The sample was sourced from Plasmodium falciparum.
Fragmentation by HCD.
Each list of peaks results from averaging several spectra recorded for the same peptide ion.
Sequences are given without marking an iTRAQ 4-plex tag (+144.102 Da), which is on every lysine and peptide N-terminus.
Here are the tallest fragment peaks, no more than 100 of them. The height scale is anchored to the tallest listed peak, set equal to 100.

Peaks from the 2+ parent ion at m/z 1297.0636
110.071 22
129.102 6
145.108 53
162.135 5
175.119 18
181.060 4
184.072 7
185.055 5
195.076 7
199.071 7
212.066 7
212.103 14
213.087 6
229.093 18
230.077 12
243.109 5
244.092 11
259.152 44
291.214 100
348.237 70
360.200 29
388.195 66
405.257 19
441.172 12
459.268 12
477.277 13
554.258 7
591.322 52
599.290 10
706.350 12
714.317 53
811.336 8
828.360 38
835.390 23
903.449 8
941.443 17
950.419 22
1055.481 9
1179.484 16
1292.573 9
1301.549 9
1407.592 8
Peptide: NEPNDNINMDINDDEDNEGK, probability 0.99
Theoretical neutral mass: 2592.1126 Da
Fragment assignments: {"tag ion": 145.108, "PN internal": 212.103, "ND internal": 230.077, "NE internal": 244.092, "b1": 259.152, "y1": 291.214, "y2": 348.237, "a2": 360.200, "b2": 388.195, "PNDN internal": 441.172, "y3-H2O": 459.268, "y3": 477.277, "PNDNI internal": 554.258, "y4": 591.322, "b4": 599.290, "y5": 706.350, "b5": 714.317, "b6-NH3": 811.336, "b6": 828.360, "y6": 835.390, "b7": 941.443, "y7": 950.419, "b8": 1055.481, "y9": 1179.484, "y10": 1292.573, "b10": 1301.549, "y11": 1407.592}